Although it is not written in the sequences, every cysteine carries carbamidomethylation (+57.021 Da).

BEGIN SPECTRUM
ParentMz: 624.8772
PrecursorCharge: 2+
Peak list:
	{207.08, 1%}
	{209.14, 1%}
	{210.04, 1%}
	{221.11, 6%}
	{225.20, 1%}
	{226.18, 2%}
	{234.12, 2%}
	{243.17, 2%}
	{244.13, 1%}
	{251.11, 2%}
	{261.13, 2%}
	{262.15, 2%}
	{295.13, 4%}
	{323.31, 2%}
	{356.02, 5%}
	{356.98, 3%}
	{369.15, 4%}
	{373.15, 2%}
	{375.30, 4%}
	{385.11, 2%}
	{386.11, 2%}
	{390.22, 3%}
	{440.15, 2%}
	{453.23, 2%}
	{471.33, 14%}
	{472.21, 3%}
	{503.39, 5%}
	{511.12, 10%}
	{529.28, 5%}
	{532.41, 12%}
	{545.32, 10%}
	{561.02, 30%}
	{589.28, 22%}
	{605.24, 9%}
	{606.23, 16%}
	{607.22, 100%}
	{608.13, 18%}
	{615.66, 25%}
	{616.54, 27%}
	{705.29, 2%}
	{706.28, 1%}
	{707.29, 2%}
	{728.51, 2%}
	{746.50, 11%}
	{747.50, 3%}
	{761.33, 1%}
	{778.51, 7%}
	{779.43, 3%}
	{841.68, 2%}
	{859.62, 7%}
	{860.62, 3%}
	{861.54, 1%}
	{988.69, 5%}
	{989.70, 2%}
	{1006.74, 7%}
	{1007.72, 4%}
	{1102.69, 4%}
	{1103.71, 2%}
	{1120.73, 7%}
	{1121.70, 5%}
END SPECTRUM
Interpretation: KNFLFKPLNK [0.99]
Mods: none
Formula: C61H97N15O13
Calculated monoisotopic mass: 1247.7390 Da
Mass error: +0.7 ppm
Organism: Saccharomyces cerevisiae
Precursor neutral mass: 1247.740 Da
Fragment assignments: {"y9 2+": 561.02, "prec-H2O 2+": 615.66, "y4": 471.33, "y6": 746.50, "y7": 859.62, "y8": 1006.74, "b6": 778.51, "y9": 1120.73, "b4": 503.39, "b8": 988.69, "y9 iso1": 1121.70, "y8 iso1": 1007.72, "b9": 1102.69, "b6 iso1": 779.43, "y6 iso1": 747.50, "y7 iso1": 860.62, "y4 iso1": 472.21, "b3": 390.22, "y2": 261.13, "y6-H2O": 728.51, "b3-NH3": 373.15, "b2-NH3": 226.18, "b2-H2O": 225.20}

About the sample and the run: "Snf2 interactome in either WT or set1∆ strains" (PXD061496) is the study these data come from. The origin of the sample is Saccharomyces cerevisiae. Experimental condition: material: Snf2-GFP affinity purification; extract: GFP nanobody pull-down, in-gel trypsin digest. Digestion enzyme: trypsin. The instrument was Orbitrap Fusion. Expect fragment mass errors of up to 0.5 m/z.